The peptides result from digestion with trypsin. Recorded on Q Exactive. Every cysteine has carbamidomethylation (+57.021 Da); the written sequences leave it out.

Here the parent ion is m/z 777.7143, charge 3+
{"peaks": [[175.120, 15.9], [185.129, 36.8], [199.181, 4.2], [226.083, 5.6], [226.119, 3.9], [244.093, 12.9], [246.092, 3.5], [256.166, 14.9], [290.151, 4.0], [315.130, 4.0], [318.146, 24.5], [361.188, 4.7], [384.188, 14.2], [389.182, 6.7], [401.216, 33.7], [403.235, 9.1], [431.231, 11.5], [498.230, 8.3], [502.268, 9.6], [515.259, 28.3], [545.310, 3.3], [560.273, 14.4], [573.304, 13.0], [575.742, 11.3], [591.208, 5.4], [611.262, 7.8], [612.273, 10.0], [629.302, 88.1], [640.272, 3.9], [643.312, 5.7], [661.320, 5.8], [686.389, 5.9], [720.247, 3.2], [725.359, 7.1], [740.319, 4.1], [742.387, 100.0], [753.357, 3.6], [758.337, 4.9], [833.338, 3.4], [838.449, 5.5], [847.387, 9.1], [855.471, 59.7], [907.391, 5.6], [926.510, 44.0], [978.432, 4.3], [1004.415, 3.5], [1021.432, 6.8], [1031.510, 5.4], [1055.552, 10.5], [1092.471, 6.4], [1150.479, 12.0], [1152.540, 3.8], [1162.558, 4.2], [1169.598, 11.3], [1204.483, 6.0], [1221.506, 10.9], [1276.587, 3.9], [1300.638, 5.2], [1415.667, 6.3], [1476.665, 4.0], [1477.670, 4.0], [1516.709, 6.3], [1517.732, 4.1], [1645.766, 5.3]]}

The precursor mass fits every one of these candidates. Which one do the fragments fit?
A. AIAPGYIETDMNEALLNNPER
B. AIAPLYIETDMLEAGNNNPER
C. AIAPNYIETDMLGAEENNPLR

A, sequence AIAPGYIETDMNEALLNNPER.

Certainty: 99%
Labelled peaks: 175.12 [y1] | 185.13 [b2] | 226.08 [NE-H2O internal] | 226.12 [APG internal] | 244.09 [NE internal] | 246.09 [MN internal] | 256.17 [b3] | 315.13 [NEA internal] | 318.15 [PGY internal] | 384.19 [y3-NH3] | 389.18 [APGY internal] | 401.22 [y3] | 431.23 [PGYI internal] | 498.23 [y4-NH3] | 515.26 [y4] | 545.31 [a6] | 560.27 [PGYIE internal] | 573.30 [b6] | 612.27 [y5-NH3] | 629.30 [y5] | 661.32 [PGYIET internal] | 686.39 [b7] | 725.36 [y6-NH3] | 742.39 [y6] | 838.45 [y7-NH3] | 855.47 [y7] | 926.51 [y8] | 1031.51 [b10] | 1055.55 [y9] | 1162.56 [b11] | 1169.60 [y10] | 1276.59 [b12] | 1300.64 [y11] | 1415.67 [y12] | 1476.67 [b14] | 1477.67 [b14 isotope] | 1516.71 [y13] | 1645.77 [y14]